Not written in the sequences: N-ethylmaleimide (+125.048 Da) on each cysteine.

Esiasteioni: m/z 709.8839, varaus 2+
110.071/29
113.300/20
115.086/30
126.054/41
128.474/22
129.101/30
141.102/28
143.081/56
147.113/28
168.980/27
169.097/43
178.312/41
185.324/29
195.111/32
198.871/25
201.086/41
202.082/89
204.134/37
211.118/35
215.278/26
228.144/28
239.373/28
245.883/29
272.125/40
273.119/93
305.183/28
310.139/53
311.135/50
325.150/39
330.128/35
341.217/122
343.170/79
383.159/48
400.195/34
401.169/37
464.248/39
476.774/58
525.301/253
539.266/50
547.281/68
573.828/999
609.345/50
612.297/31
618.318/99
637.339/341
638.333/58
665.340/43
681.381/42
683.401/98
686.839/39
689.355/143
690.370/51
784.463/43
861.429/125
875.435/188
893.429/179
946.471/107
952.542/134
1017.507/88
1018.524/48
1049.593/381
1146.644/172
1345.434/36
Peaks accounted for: y_1 +K 147.113, y_2 +G 204.134, y_7 683.401, y_8 +T 784.463, y_10 +PA 952.542, y_10++ 476.774, y_11 +P 1049.593, y_11++ 525.301, y_12 +P 1146.644, y_12++ 573.828, y_13++ +A 609.345, b_2 +SN 202.082, b_3 +A 273.119, y_1-H2O 129.101, internal AP-CO 141.102, internal AP 169.097, internal PP 195.111, internal PPPAT 464.248
Possible peptides:
* SNAPPPATPAPTIGK	99%
Modifications: none; Formula: C63H103N17O20; Error: -2.3 ppm; Matched intensity: 48%; Backbone bonds with an ion: 8 of 14; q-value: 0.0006; Residues the ladder does not order: S1-N2, P6-A7, P9-I13

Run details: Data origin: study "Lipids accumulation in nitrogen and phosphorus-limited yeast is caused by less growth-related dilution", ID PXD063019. The study's record names Yarrowia lipolytica and Rhodotorula toruloides. Sample details: strain: IFO0880; material: cells; method: label-free data-dependent acquisition, Orbitrap Fusion Lumos. Peptides were generated by digestion with trypsin. Peptide fragmentation: HCD.